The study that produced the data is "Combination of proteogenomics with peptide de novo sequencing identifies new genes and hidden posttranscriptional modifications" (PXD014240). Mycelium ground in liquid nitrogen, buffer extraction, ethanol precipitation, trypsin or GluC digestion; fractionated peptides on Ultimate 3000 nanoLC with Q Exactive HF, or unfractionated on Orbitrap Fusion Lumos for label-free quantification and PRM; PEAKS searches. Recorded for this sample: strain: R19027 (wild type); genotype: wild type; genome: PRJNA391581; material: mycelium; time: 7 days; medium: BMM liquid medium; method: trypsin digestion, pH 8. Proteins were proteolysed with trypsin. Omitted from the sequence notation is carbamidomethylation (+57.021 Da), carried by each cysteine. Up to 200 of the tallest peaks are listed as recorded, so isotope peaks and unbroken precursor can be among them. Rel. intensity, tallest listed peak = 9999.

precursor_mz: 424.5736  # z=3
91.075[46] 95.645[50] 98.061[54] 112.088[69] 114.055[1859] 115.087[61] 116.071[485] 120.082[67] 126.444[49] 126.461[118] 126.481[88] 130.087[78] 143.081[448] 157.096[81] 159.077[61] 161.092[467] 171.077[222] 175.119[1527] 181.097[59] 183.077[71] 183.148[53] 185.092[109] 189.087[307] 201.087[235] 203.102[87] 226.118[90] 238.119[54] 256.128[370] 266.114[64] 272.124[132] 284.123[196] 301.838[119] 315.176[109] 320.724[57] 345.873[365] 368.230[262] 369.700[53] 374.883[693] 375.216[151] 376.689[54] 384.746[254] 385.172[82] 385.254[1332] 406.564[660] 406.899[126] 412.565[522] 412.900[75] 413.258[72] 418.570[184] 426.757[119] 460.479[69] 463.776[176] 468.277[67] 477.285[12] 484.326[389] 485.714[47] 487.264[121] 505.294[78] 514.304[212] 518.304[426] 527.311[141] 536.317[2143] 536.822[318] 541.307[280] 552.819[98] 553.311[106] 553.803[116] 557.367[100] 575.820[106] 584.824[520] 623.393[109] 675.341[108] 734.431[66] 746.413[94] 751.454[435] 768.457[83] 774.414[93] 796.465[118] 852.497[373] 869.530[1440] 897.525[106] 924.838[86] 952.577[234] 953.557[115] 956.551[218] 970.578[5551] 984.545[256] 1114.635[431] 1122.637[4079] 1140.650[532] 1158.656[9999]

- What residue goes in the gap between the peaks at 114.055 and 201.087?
  The gap amounts to 87.032; the matching residue is serine (S) at residue mass 87.032.

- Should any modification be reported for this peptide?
  Yes, the peptide is modified: acetylation on the N-terminus.

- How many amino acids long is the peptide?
  The peptide is 11 residues long.

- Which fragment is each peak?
  175.119 y1, 385.254 y3, 484.326 y4, 384.746 y6²⁺, 869.530 y7, 970.578 y8, 536.317 y9²⁺, 1158.656 y10, 114.055 b1, 201.087 b2, 368.230 y3-NH3, 623.393 y5-NH3, 751.454 y6-NH3, 852.497 y7-NH3, 426.757 y7-NH3²⁺, 953.557 y8-NH3, 527.311 y9-H2O²⁺, 1140.650 y10-H2O, 183.077 b2-H2O, 284.123 b3-H2O, 385.172 b4-H2O, 418.570 parent-H2O³⁺, 161.092 int. ST-CO, 171.077 int. ST-H2O, 185.092 int. TT-H2O, 189.087 int. ST, 203.102 int. TT, 487.264 int. TTQR, 112.088 immonium R-NH3, 536.822 y9²⁺ 13C

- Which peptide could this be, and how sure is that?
  1. [Acetyl]-ASTTTQRVPLR, probability 0.99

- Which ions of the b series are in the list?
  b1 and b2.